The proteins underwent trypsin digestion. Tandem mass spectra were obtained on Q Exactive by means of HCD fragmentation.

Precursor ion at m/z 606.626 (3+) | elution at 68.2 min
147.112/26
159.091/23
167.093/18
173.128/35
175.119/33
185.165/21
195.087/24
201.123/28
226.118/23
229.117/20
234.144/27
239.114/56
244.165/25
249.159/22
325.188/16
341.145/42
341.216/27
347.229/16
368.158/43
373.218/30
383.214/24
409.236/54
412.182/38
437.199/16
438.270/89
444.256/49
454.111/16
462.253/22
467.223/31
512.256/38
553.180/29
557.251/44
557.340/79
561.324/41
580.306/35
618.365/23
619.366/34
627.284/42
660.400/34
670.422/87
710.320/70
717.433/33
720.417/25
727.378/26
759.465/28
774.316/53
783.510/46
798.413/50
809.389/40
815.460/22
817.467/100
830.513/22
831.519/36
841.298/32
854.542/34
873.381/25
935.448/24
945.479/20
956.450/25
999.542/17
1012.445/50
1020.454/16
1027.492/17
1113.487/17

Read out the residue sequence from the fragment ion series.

Precursor neutral mass is 1816.856 Da (m/z 606.626, charge state 3+).

y series, C-terminal residue first, counted from water plus a proton (19.018):
y1 175.119: +156.101 = R
y3 383.214: +208.095 = a gap that fits A + H (order open)
y4 512.256: +129.042 = E
y5 627.284: +115.028 = D
y6 774.316: +147.032 = M(+15.99)
y7 873.381: +99.065 = V
y8 1020.454: +147.073 = F
Beyond the last y ion, up to the whole peptide (MH+): 797.41 = a stretch of undetermined residues

We read the b series from the N-terminus, starting from a proton (1.007):
b2 239.114: +238.107 = a gap that fits H + T (order open)
b3 368.158: +129.044 = E
b4 467.223: +99.065 = V
b5 580.306: +113.083 = L/I
b6 727.378: +147.072 = F
b7 798.413: +71.035 = A
b8 945.479: +147.066 = F

Result: <gap 238.107>EVLFAFVM(ox)DE<gap 208.095>R, incomplete where a mass is shown. L stands for leucine or isoleucine, which have the same mass.

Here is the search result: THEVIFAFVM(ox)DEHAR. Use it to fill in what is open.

238.107 Da is TH, whose residues add up to 238.107.
208.095 Da is HA, whose residues add up to 208.096.
Total: 1816.857 Da calculated, 1816.856 Da from the precursor.

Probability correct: 99%
Marked peaks:
| m/z | ion |
|---|---|
| 710.320 | y6-CH4SO |
| 239.114 | b2 |
| 774.316 | y6 |
| 798.413 | b7 |
| 368.158 | b3 |
| 627.284 | y5 |
| 809.389 | y7-CH4SO |
| 512.256 | y4 |
| 580.306 | b5 |
| 175.119 | y1 |
| 467.223 | b4 |
| 727.378 | b6 |
| 956.450 | y8-CH4SO |
| 873.381 | y7 |
| 383.214 | y3 |
| 945.479 | b8 |
| 1027.492 | y9-CH4SO |
| 437.199 | y7++ |
| 1020.454 | y8 |